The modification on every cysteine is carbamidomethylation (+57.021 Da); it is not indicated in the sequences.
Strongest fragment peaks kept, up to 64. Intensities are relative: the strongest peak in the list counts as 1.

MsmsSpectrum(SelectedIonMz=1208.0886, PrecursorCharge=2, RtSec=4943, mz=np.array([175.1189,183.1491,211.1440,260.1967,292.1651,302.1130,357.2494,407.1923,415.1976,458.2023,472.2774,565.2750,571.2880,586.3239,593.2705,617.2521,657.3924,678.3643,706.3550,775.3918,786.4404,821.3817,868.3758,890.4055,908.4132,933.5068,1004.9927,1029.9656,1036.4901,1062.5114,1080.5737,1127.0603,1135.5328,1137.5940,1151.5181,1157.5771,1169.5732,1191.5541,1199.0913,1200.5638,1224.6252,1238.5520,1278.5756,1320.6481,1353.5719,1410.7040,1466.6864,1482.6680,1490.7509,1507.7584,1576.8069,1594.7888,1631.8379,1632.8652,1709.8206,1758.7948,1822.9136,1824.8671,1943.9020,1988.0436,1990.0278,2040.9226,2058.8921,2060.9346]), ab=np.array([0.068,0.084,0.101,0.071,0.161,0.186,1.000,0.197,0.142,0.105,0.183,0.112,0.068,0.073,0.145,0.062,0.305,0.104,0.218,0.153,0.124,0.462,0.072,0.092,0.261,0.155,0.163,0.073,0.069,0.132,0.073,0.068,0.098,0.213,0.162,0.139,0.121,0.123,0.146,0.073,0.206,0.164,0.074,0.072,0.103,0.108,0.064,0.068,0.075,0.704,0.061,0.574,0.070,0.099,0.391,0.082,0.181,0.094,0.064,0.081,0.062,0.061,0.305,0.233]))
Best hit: YKDWLDSPWSGFFEGKDPLK
Estimated confidence: 0.99
Molecular formula: C116H159N25O32 | Theoretical neutral mass: 2414.1583 Da | Mass error: +1.8 ppm | Matched intensity: 73% | Backbone bonds with an ion: 16 of 19 | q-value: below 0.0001 | Order not shown by the fragments: Y1-K2, G15-K16, L19-K20
Fragment ions: [(183.1491, "internal PL-CO"), (211.1440, "internal PL"), (260.1967, "y2"), (292.1651, "b2"), (302.1130, "internal DW"), (357.2494, "y3"), (407.1923, "b3"), (415.1976, "internal DWL"), (458.2023, "internal SPWS"), (472.2774, "y4"), (565.2750, "a4"), (593.2705, "b4"), (657.3924, "y6"), (678.3643, "a5"), (706.3550, "b5"), (786.4404, "y7"), (821.3817, "b6"), (890.4055, "b7-H2O"), (908.4132, "b7"), (933.5068, "y8"), (1004.9927, "y17^2+"), (1029.9656, "b17^2+"), (1062.5114, "y18^2+"), (1080.5737, "y9"), (1137.5940, "y10"), (1191.5541, "b9"), (1199.0913, "parent-H2O^2+"), (1224.6252, "y11"), (1278.5756, "b10"), (1410.7040, "y12"), (1482.6680, "b12"), (1507.7584, "y13"), (1594.7888, "y14"), (1709.8206, "y15"), (1822.9136, "y16"), (1943.9020, "b16"), (2040.9226, "b17-H2O")]

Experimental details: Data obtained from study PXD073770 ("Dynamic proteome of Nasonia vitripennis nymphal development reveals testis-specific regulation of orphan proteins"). Biological source: Nasonia vitripennis. Enzyme: trypsin. Recorded on Q Exactive HF.